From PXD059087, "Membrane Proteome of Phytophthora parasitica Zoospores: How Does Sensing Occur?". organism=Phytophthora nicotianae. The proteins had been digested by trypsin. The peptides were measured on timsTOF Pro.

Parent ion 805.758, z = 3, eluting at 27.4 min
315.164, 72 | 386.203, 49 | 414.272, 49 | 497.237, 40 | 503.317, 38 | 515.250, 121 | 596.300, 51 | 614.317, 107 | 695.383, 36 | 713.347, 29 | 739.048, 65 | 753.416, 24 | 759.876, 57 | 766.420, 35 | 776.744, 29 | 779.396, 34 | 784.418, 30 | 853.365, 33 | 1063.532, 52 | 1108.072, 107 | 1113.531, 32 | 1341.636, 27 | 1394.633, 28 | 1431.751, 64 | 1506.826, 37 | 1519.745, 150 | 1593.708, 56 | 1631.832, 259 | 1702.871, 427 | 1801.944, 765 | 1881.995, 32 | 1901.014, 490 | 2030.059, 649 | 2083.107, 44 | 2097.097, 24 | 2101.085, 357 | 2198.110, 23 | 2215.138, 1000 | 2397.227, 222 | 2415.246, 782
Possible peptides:
  SINAEVVAISTDSHHTHLAWVK (90%)
Modified residues: none
Calculated mass: 2414.2343 Da
Backbone bonds with an ion: 9 of 21
Measured neutral mass: 2414.252 Da
Identified fragments:
- 759.876: y(13)²⁺
- 1631.832: y(14)
- 1702.871: y(15)
- 1801.944: y(16)
- 1901.014: y(17)
- 2030.059: y(18)
- 2101.085: y(19)
- 2215.138: y(20)
- 1108.072: y(20)²⁺
- 739.048: y(20)³⁺
- 776.744: y(21)³⁺
- 315.164: b(3)
- 386.203: b(4)
- 515.250: b(5)
- 614.317: b(6)
- 784.418: b(8)
- 2083.107: y(19)-H2O
- 2198.110: y(20)-NH3
- 497.237: b(5)-H2O
- 596.300: b(6)-H2O
- 695.383: b(7)-H2O
- 766.420: b(8)-H2O
- 2415.246: parent